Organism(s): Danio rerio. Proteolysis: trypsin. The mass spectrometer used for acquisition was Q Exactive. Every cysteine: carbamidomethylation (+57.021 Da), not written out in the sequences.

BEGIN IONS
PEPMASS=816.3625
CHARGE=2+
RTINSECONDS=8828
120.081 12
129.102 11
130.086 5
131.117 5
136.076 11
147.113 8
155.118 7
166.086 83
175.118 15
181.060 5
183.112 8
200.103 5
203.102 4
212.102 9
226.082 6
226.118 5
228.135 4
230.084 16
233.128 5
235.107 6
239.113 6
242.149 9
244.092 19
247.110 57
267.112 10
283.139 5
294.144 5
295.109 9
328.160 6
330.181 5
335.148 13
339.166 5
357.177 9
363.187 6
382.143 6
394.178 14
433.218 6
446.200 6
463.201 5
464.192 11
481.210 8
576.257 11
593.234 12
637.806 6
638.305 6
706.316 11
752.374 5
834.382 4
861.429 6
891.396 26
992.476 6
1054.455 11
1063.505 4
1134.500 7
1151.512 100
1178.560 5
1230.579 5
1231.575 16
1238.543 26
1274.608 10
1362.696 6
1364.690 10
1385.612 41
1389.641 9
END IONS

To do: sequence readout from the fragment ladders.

With a charge of 2+, the precursor at m/z 816.3625 amounts to 1630.710 Da as a neutral molecule.

From a start of water plus a proton (19.018), the y ions read from the C-terminal end:
y1 175.118: +156.100 = R
y2 335.148: +160.030 = C(+57.02)
y3 464.192: +129.044 = E
y4 593.234: +129.042 = E
y5 706.316: +113.082 = L/I
y6 834.382: +128.066 = Q
y7 891.396: +57.014 = G
y8 1054.455: +163.059 = Y
y9 1151.512: +97.057 = P
y10 1238.543: +87.031 = S
y11 1385.612: +147.069 = F
Subtracting the last y ion from MH+: 246.11 = perhaps M(+15.99) + V (order unknown)

b series, read from the N-terminus, starting from a proton (1.007):
b2 247.110: +246.103 = perhaps M(+15.99) + V (order unknown)
b3 394.178: +147.068 = F
b4 481.210: +87.032 = S

Partial sequence: {246.103}FSPYGQLEECR. L = Leu or Ile.

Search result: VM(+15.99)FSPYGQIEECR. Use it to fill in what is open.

The gap of 246.103 is VM(+15.99), calculated 246.104.
Total: 1630.712 Da calculated, 1630.710 Da from the precursor.

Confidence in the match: very strong
Assigned peaks:
y9 1151.51
b2 247.11
y11 1385.61
y7 891.40
y10 1238.54
y1 175.12
b3 394.18
y2 335.15
imm. F 120.08
y4 593.23
imm. Y 136.08
y3 464.19
y9²⁺ 576.26
y8 1054.46
y5 706.32
int M(+15.99)F 295.11
int QI 242.15
b4 481.21
b2-CH4SO 183.11
int M(+15.99)FS 382.14
int FS 235.11
y7²⁺ 446.20
b4-H2O 463.20
b3-CH4SO 330.18
y6 834.38